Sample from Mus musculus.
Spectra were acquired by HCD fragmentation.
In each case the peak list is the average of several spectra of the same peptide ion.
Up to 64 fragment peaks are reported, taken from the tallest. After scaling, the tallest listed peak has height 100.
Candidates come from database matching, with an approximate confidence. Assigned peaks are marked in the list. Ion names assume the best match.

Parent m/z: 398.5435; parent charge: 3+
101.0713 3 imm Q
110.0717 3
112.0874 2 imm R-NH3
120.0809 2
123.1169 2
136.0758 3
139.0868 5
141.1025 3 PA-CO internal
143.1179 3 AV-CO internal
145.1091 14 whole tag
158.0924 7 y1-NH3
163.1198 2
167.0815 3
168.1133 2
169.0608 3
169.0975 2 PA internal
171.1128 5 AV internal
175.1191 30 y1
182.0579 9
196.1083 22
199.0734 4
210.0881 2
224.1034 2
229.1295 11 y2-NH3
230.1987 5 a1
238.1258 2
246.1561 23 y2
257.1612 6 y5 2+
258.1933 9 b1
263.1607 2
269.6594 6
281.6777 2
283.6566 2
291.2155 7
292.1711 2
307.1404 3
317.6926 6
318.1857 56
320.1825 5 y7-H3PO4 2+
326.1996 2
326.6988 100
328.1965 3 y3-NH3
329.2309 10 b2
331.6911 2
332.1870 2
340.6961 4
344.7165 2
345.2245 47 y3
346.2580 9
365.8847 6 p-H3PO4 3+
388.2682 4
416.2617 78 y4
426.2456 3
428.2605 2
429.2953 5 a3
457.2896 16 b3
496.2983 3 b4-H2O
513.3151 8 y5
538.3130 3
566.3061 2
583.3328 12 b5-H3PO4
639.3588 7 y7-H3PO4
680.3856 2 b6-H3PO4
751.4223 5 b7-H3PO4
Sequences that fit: {"(itraq4)-LAQGS(ph)PAVAR": "99%"}
Mods: an iTRAQ 4-plex tag on the N-terminus and phosphorylation on S5
Chemical formula: C45[13C]3H85N15[15N]O17P
Calculated monoisotopic mass: 1192.6087 Da
Protein: SH3 and PX domain-containing protein 2A (Sh3pxd2a, O89032)
Residues: 401-410
Species: Mus musculus